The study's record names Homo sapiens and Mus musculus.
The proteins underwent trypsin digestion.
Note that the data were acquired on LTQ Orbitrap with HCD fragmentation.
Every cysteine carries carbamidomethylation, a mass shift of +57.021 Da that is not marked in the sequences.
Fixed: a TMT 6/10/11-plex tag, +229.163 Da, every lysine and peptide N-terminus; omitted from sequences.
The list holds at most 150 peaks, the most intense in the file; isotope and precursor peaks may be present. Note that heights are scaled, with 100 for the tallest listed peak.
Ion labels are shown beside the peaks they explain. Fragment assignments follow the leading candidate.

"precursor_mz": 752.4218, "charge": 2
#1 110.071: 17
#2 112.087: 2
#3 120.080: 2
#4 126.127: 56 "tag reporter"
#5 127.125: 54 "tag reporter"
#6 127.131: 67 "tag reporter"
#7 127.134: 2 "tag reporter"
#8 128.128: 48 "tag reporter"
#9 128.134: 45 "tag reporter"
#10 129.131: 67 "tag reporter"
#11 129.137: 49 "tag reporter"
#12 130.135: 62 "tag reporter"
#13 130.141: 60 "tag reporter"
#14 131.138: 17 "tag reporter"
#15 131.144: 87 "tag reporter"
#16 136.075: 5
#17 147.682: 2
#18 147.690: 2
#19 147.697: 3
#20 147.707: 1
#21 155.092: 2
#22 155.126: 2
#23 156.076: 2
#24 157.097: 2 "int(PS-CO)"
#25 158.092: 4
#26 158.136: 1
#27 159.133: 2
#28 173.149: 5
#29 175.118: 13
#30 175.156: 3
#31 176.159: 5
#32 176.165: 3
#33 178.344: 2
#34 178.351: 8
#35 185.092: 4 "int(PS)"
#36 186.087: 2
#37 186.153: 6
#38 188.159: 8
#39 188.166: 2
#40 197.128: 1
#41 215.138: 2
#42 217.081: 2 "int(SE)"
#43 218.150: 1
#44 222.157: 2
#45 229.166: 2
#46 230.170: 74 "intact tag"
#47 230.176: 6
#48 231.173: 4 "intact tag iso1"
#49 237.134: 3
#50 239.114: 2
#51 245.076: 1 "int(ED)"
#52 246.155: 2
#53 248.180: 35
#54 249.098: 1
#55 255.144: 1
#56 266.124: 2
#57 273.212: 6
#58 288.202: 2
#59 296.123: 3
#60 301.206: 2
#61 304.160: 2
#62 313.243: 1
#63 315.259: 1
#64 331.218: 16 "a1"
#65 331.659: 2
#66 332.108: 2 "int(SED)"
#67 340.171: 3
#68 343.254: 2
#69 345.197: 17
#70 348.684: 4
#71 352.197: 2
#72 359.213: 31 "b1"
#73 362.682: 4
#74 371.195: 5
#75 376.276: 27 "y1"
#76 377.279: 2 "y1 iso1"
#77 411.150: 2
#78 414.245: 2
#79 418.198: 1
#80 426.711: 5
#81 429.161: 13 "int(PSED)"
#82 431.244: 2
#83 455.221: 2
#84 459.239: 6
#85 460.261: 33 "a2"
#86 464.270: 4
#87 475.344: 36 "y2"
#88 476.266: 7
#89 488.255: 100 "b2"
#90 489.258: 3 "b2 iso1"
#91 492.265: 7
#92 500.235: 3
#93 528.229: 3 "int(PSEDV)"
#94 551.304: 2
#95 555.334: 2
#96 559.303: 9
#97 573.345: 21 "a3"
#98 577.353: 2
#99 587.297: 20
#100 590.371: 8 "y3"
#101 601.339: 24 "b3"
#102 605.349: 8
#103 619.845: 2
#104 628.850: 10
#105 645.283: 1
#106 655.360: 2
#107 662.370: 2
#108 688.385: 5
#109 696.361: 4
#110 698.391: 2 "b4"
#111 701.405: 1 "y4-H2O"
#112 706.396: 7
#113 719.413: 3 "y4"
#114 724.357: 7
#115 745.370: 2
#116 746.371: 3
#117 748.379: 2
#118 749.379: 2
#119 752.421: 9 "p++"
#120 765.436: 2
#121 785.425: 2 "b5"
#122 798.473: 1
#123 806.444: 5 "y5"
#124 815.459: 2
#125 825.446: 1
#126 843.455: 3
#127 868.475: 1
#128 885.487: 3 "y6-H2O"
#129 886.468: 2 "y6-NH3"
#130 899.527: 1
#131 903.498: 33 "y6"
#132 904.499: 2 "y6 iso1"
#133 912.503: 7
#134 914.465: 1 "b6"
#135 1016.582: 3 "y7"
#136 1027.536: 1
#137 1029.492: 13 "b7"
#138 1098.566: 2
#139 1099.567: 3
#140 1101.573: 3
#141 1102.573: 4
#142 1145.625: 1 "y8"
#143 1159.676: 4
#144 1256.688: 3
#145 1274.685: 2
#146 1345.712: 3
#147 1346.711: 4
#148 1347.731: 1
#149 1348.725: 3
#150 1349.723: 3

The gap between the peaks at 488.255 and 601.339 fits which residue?
Gap 113.084: leucine or isoleucine (L/I), residue mass 113.084.

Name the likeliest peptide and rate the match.
EEIPSEDVK
Probability correct: 90%

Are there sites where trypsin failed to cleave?
Zero.

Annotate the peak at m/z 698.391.
The m/z 698.391 peak is b4, meaning the first 4 residues (EEIP), charge 1+.

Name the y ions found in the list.
y1, y2, y3, y4, y5, y6, y7 and y8.

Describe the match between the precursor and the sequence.
The error is +3.8 ppm relative to the theoretical m/z of 752.4190.